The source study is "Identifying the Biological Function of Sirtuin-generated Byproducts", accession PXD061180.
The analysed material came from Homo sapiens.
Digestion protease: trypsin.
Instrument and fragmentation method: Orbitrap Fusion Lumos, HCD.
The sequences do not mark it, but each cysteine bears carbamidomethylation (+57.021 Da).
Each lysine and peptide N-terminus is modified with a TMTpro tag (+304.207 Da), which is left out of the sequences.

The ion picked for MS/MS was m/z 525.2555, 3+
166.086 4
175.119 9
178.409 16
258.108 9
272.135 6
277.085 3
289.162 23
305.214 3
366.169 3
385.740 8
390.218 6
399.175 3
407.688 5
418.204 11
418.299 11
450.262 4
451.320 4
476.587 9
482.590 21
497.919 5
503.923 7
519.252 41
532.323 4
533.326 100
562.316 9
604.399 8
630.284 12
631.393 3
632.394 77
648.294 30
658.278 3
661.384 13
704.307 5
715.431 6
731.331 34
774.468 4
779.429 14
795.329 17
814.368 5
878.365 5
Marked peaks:
mz,ion
175.119,y(1)+ +R
289.162,y(2)+ +N
418.204,y(3)+ +E
519.252,y(4)+ +T
648.294,y(5)+ +E
795.329,y(6)+ +M(+15.99)
418.299,b(1)+ +L
533.326,b(2)+ +D
632.394,b(3)+ +V
779.429,b(4)+ +M(+15.99)
272.135,y(2)-NH3+
630.284,y(5)-H2O+
731.331,y(6)-CH4SO+
878.365,y(7)-CH4SO+
715.431,b(4)-CH4SO+
604.399,a(3)+
503.923,precursor-CH4SO+++
277.085,int(M(+15.99)E)
305.214,intact tag
Candidate peptides: {"LDVM(+15.99)M(+15.99)ETENR": "firm, 99%"}
Formula: C57[13C]7H109N15[15N]2O24S2 | Mass error: -0.1 ppm | Cleavages seen: 9 of 9 | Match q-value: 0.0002 | Order not fixed by the main ion series: none